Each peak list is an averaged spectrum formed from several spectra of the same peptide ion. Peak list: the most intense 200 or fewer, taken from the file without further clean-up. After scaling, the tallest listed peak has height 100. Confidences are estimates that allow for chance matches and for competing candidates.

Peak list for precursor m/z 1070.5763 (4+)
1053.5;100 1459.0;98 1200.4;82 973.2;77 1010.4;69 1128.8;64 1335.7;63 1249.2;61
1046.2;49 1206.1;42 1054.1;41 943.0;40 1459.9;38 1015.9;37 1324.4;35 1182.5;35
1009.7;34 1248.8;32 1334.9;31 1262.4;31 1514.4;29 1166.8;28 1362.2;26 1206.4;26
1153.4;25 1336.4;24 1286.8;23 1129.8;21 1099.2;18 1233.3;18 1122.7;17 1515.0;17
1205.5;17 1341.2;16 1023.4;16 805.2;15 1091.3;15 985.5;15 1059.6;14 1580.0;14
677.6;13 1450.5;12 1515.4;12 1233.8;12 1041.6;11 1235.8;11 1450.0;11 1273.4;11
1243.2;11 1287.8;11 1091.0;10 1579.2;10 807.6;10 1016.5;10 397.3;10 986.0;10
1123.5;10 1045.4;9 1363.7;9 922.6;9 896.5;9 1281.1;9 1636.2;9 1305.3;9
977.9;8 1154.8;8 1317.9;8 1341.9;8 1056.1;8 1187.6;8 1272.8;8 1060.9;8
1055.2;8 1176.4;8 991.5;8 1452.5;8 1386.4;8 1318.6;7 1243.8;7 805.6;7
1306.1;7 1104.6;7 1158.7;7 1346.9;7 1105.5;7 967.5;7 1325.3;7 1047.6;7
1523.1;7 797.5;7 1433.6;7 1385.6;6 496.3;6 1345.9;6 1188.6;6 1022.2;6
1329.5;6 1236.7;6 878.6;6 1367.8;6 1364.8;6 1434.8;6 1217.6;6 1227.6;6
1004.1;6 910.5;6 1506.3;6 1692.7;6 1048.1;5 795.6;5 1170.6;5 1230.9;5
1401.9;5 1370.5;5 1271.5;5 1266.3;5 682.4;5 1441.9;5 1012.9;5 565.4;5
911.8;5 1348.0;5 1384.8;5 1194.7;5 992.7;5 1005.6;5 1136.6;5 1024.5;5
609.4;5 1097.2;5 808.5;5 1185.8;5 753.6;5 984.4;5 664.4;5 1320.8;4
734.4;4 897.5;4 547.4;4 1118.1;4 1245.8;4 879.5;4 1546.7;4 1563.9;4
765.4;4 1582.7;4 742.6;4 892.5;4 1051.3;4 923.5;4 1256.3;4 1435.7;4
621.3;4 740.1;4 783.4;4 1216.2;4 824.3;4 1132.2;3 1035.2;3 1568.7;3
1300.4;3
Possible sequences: {"VPLGESVTLLLIQPQC[+57.0215]ASDLDRVEVLVFQHDFLTWIK": 0.99}
Formula: C197H312N48O56S | Monoisotopic mass: 4278.2763 Da | Share of listed intensity explained: 37% | Bonds covered: 19 of 36 | Organism: Rattus norvegicus | Residues the ladder does not order: V1-L3, P14-C16, A17-E24, V25-V27, F32-L33, T34-K37
What each peak is:
- b5, 496.3
- y4, 547.4
- b7-H2O, 664.4
- b7, 682.4
- b8, 783.4
- y6, 807.6
- y6 M+1, 808.5
- b9, 896.5
- b9 M+1, 897.5
- y7, 922.6
- y7 M+1, 923.5
- y24^3, 973.2
- b10, 1009.7
- y25^3 or y16^2, 1015.9
- y8-H2O, 1041.6
- y26^3, 1053.5
- y8, 1059.6
- y27^3, 1091.3
- b11, 1122.7
- b11 M+1, 1123.5
- y28^3, 1128.8
- y9, 1187.6
- y9 M+1, 1188.6
- y30^3, 1200.4
- y31^3, 1233.3
- b12, 1235.8
- b12 M+1, 1236.7
- y32^3, 1262.4
- y21^2, 1266.3
- y33^3, 1305.3
- b24^2, 1317.9
- y34^3, 1324.4
- y10, 1334.9
- b13, 1363.7
- b13 M+1, 1364.8
- y24^2, 1459.0
- y26^2, 1579.2
- y27^2, 1636.2

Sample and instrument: Origin (species): Rattus norvegicus. Fragmentation = CID. Low-resolution MS/MS; allow 0.5 m/z on fragment masses.